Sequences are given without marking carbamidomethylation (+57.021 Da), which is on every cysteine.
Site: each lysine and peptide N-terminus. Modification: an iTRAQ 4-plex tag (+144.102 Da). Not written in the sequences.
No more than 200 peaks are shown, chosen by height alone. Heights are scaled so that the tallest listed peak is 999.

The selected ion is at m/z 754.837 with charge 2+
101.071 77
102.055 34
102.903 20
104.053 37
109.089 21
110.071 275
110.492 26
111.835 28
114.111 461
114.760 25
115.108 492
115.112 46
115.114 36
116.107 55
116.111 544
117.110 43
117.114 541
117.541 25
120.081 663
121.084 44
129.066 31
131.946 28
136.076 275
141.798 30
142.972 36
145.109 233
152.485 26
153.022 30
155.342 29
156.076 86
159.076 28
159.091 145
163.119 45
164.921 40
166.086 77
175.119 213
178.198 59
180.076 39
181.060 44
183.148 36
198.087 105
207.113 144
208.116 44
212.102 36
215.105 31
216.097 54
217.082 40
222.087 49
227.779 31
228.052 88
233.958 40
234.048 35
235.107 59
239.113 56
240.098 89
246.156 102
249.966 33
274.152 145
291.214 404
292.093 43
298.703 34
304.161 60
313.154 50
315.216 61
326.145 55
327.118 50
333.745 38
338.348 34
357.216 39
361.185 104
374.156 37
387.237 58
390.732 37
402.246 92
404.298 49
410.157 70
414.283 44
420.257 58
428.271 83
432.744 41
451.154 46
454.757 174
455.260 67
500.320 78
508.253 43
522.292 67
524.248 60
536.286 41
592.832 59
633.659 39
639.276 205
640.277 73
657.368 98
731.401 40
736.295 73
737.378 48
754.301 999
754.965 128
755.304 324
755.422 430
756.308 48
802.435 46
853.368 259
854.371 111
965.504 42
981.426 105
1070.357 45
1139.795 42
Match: ESYDDVQQSFF
ID confidence: 99%
PTMs: only the fixed ones
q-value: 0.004
Observed mass: 1507.659 Da
Specificity: one end was not made by the enzyme
Residues the ladder does not order: D5-V6, Q8-S9
Peak annotations: Imm-F 120.081, reporter ion 116.111, reporter ion 117.114, reporter ion 115.108, reporter ion 114.111, Imm-Y 136.076, b(6) 853.368, whole tag 145.109, b(4) 639.276, b(1) 274.152, b(6)+i 854.371, b(7) 981.426, b(2) 361.185, a(1) 246.156, y(1) 166.086, Imm-Q 101.071, b(4)+i 640.277, b(5)-H2O 736.295, b(3) 524.248, reporter ion 116.107, y(2) 313.154, reporter ion 115.112, Imm-F+i 121.084, reporter ion 117.110, reporter ion 115.114, Imm-E 102.055

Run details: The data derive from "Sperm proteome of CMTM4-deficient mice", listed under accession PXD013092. Sample from Mus musculus. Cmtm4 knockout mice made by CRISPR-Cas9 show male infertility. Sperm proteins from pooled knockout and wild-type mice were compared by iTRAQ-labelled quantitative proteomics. Recorded for this sample: material: sperm; itraq mix: Cmtm4 knockout and wild type. Protease used: trypsin. The spectra were recorded on Q Exactive.